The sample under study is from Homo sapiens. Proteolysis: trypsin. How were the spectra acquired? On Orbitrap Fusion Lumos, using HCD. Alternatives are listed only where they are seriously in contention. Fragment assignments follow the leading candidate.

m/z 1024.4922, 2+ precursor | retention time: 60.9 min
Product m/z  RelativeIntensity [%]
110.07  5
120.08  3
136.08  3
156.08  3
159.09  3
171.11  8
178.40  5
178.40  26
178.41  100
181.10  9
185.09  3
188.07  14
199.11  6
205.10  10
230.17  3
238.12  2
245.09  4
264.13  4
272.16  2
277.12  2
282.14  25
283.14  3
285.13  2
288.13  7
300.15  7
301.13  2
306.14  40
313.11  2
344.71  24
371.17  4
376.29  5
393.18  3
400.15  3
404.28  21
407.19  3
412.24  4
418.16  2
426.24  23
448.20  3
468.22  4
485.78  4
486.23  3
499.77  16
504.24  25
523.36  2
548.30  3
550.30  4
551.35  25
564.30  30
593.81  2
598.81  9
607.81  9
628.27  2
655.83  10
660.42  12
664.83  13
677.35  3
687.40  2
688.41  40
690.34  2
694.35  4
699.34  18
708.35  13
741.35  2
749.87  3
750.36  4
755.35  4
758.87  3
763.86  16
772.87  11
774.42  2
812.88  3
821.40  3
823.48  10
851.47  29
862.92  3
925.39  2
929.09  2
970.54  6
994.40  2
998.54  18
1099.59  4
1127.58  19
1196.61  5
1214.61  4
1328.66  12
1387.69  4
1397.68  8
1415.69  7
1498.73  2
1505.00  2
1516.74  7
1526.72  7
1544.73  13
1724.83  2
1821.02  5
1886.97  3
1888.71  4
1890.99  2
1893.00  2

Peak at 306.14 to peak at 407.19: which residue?
Measured gap 101.05 versus residue mass 101.05: a match to threonine (T).

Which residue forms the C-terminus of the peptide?
Tryptophan (W).

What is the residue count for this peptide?
14 amino acid residues.

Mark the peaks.
b3 = 688.41, y2 = 306.14, b4 = 851.47, int PTT-H2O = 282.14, y4 = 504.24, b2 = 551.35, b1 = 404.28, b6 = 1127.58, b5 = 998.54, b9-H2O^2 = 699.34, b10-H2O^2 = 763.86, b9^2 = 708.35, b8^2 = 664.83, b10 = 1544.73, a3 = 660.42, b8 = 1328.66, b10^2 = 772.87, b8-H2O^2 = 655.83, y1 = 205.10, a4 = 823.48, b7-H2O^2 = 598.81, int PT-H2O = 181.10, b7^2 = 607.81, b9-H2O = 1397.68, int PT-CO = 171.11, b9 = 1415.69, b10-H2O = 1526.72, int PTT = 300.15, y2-H2O = 288.13, a10 = 1516.74, a5 = 970.54, int PT = 199.11, imm H = 110.07, b7-H2O = 1196.61, a1 = 376.29, a6 = 1099.59, a9 = 1387.69, b7 = 1214.61, imm Y = 136.08, y4-H2O = 486.23, imm W = 159.09, b11^2 = 821.40, y3 = 407.19, b11-NH3^2 = 812.88, imm F = 120.08, int FHY = 448.20, b12-H2O^2 = 862.92, int FH = 285.13, a2 = 523.36, int ESNS = 418.16, int FE = 277.12, int HY = 301.13, b12-H2O = 1724.83

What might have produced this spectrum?
1. [+304.2071]-VFHYFESNSEPTTW, probability 99%

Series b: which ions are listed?
b1, b2, b3, b4, b5, b6, b7, b8, b9, b10 and b11.